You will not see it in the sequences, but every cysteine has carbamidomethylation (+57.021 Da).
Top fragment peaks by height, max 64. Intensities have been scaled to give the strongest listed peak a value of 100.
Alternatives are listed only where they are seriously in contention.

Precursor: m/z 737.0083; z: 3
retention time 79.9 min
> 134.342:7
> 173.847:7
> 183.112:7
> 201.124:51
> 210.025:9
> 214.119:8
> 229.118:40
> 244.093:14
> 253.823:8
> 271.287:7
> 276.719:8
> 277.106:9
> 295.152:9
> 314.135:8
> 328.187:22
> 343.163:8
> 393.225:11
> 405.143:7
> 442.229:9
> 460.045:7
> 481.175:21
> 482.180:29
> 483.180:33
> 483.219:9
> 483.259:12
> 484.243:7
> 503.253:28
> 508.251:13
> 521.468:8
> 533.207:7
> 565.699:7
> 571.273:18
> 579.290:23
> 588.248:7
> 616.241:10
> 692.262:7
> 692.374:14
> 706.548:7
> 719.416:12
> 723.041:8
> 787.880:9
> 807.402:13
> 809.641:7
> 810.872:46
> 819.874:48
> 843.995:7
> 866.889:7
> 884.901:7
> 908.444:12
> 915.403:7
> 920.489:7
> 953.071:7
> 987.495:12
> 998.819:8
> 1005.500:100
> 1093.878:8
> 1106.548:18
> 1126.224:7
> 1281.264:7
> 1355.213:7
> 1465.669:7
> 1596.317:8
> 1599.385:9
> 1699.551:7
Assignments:
* 393.225 = y3
* 508.251 = y4
* 579.290 = y5
* 692.374 = y6
* 807.402 = y7
* 908.444 = y8
* 1005.500 = y9
* 503.253 = y9^2
* 1106.548 = y10
* 819.874 = y15^2
* 229.118 = b2
* 328.187 = b3
* 442.229 = b4
* 571.273 = b5
* 987.495 = y9-H2O
* 787.880 = y15-CH4SO^2
* 810.872 = y15-H2O^2
* 201.124 = a2
* 214.119 = int(VN)
* 244.093 = int(NE)
* 314.135 = int(EPS)
* 343.163 = int(VNE)
* 533.207 = int(PSSNM(ox))
Peptide matches:
1. DLVNEPSSNM(ox)TPTDLADFAR 99%
Matched intensity: 58% | Bonds covered: 12 of 19 | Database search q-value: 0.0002 | From protein: Probable cytosol aminopeptidase (pepA, A0A916NZ26) | Location: 185-204 | Stretches of unproven order: D1-L2, P6-M10, F18-R20

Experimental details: Sample source (organism): Dehalococcoides mccartyi CBDB1. The sample: strain: CBDB1; material: cells; medium: carbonate-buffered synthetic medium with acetate, hydrogen and 1,2,3-trichlorobenzene. The digestion used trypsin.